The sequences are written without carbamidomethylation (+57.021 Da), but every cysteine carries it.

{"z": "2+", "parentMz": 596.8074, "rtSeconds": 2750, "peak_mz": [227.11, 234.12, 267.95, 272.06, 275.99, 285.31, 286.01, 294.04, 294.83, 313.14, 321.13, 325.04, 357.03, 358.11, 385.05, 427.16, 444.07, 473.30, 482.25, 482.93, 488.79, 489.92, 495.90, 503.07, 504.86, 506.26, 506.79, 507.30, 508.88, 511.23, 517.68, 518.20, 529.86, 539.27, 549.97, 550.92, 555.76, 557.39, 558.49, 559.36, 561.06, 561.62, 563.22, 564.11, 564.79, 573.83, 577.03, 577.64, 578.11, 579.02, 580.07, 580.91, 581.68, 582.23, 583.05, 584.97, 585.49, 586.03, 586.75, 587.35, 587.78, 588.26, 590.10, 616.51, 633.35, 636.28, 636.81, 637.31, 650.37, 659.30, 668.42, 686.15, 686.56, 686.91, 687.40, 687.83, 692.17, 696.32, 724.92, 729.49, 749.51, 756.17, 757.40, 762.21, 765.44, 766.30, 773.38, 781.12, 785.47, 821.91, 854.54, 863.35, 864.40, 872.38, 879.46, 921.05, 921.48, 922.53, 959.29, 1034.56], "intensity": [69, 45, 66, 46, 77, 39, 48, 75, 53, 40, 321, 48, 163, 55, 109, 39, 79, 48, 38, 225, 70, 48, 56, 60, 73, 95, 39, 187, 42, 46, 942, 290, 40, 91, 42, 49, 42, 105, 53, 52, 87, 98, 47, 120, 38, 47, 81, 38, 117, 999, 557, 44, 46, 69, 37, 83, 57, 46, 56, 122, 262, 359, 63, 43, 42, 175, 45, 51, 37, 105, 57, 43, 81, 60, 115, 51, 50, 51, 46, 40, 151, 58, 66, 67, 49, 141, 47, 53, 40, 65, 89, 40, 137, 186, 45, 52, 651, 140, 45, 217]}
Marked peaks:
234.12 → y2
272.06 → b3
321.13 → y3
507.30 → y5
517.68 → y10++
539.27 → b6-H2O
557.39 → b6
588.26 → precursor-H2O++
636.28 → y6
668.42 → b7-H2O
686.56 → b7
749.51 → y7
773.38 → b8
854.54 → b9-H2O
864.40 → y8
872.38 → b9
921.48 → y9
922.53 → y9 iso1
1034.56 → y10
Proposed peptide: SALGDLESVSSK (high, 99%)
Mods: none | Calculated monoisotopic mass: 1191.5983 Da | Precursor error: +1.6 ppm | Matched intensity: 37% | Backbone bonds with an ion: 9 of 11 | Neutral mass: 1191.600 Da | Residues whose order the peaks leave open: S1-A2, S11-K12

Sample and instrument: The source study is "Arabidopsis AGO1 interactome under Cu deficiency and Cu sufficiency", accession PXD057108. This one is from Arabidopsis thaliana. Sample conditions: strain: Col-0; material: seedlings; time: 12 days growth; extract: Strep-Tactin affinity purification of TST-AGO1 complexes. Proteins were proteolysed with trypsin. Spectra from Orbitrap Fusion, fragmentation method CID. Fragment m/z values are accurate only to about 0.5.